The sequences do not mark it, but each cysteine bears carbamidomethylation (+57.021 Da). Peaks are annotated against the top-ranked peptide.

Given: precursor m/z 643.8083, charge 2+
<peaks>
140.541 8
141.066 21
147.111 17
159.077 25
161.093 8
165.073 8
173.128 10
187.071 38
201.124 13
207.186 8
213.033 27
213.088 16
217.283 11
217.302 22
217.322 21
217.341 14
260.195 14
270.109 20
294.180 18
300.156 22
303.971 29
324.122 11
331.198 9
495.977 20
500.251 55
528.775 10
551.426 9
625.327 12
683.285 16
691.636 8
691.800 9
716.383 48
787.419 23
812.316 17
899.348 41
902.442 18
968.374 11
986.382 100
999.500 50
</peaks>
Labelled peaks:
  500.251 y9++
  999.500 y9
  716.383 y6
  159.077 b2
  787.419 y7
  141.066 b2-H2O
  270.109 b3-H2O
  902.442 y8
  147.111 y1
  260.195 y2
Call: GTEPDAPTEELK (99%)
Elemental formula: C54H87N13O23
Bond coverage: 7 of 11
From protein: peptidylprolyl isomerase (fkbp3, Q503C0)
Residues: 73-84
Another precursor seems to contribute: DAISSECGGDFK (2+), giving b2 187.071, y2 294.180, b3 300.156, y6 683.285, y8 899.348, y9 986.382

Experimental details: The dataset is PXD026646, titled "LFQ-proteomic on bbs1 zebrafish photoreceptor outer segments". The analysed material came from Danio rerio. The sample: material: photoreceptor outer segments (retina); genotype: bbs1 knockout; time: adult, 5 months; extract: sucrose gradient enriched outer segments. Digestion: trypsin. Instrument and fragmentation method: Q Exactive HF, HCD.